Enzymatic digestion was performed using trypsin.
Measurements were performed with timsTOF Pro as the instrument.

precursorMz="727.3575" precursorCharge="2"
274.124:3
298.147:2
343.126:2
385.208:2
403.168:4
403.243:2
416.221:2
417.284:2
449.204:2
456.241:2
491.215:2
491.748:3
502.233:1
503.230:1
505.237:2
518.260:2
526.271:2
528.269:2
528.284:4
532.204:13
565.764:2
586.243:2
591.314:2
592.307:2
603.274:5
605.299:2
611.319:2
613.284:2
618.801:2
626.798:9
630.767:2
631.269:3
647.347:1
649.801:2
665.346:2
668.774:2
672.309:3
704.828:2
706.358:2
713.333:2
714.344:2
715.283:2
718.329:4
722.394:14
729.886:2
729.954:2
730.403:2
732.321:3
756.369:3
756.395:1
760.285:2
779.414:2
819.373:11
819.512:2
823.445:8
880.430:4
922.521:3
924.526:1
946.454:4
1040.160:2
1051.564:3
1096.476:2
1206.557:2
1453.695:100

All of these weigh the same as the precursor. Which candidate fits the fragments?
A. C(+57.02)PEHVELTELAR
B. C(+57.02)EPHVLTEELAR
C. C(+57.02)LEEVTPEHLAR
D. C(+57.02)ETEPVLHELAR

(C)
Matched b and y ions stand at 1 for A, 1 for B, 11 for C and 1 for D.

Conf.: 99%
Matched peaks: y6 = 722.39; y7 = 823.45; y8 = 922.52; y9 = 1051.56; y9²⁺ = 526.27; y11²⁺ = 647.35; b2 = 274.12; b3 = 403.17; b4 = 532.20; b5 = 631.27; b6 = 732.32